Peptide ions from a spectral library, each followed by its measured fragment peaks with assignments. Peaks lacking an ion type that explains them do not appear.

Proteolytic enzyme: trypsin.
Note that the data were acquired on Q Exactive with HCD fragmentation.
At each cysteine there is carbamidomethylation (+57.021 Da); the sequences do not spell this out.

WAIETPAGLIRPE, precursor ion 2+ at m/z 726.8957
157.133   10.1 <AI-CO internal> / 159.092   20.0 <imm(W)> / 185.128   10.8 <AI internal> /
215.139   5.0 <IE-CO internal> / 230.130   17.0 <a2> / 243.133   12.0 <IE internal> /
245.112   5.5 <y2> / 258.124   60.6 <b2> / 344.182   6.0 <IET internal> /
371.207   11.9 <b3> / 399.185   8.1 <ETPA internal> / 401.216   7.3 <y3> /
426.751   8.3 <y8 2+> / 468.271   5.5 <y9-H2O 2+> / 477.275   7.8 <y9 2+> /
500.251   8.2 <b4> / 583.282   6.2 <b5-H2O> / 601.298   5.5 <b5> /
684.406   7.2 <y6> / 852.493   100.0 <y8> / 953.540   30.9 <y9> /
1064.583   5.8 <y10-H2O> / 1082.583   35.5 <y10> / 1195.666   22.1 <y11> /
1266.700   6.7 <y12>
Confidence in the match: 99%